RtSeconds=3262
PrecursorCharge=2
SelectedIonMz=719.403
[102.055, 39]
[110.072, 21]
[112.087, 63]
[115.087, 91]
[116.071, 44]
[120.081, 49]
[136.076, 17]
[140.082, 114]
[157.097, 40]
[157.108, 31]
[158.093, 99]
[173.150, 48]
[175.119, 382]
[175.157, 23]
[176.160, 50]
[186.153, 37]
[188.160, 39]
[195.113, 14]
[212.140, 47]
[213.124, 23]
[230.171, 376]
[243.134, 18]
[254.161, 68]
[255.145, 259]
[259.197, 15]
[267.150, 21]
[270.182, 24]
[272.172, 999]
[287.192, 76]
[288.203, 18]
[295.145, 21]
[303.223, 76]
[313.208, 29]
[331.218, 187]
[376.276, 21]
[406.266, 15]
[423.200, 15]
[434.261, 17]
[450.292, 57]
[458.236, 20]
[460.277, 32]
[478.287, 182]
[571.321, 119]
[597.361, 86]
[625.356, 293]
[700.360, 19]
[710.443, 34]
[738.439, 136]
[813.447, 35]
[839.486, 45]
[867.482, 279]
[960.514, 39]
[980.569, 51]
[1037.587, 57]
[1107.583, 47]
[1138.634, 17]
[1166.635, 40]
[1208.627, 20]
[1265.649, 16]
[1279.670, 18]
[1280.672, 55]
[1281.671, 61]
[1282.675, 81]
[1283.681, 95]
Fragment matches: 175.119: y_1 | 272.172: y_2 | 458.236: y_4 | 571.321: y_5 | 700.360: y_6 | 813.447: y_7 | 960.514: y_8 | 1107.583: y_9 | 331.218: b_1 | 478.287: b_2 | 625.356: b_3 | 738.439: b_4 | 867.482: b_5 | 980.569: b_6 | 1037.587: b_7 | 1166.635: b_8 | 157.108: y_1-H2O | 158.093: y_1-NH3 | 254.161: y_2-H2O | 255.145: y_2-NH3 | 460.277: b_2-H2O | 303.223: a_1 | 450.292: a_2 | 597.361: a_3 | 710.443: a_4 | 839.486: a_5 | 1138.634: a_8 | 243.134: int IE | 267.150: int FF-CO | 295.145: int FF | 102.055: imm E | 112.087: imm R-NH3 | 120.081: imm F | 230.171: cleaved tag
Peptide matches:
* [+229.1629]-TFFIEIGEPR, very strong
Chemical formula: C65[13C]4H105N14[15N]O18 | Backbone bonds with an ion: 9 of 9 | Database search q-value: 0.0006 | Observed mass: 1436.791 Da | Order taken from the database: none

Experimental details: The sample derives from Mus musculus. Peptides were generated by digestion with trypsin. Fragmentation: HCD; instrument: Q Exactive.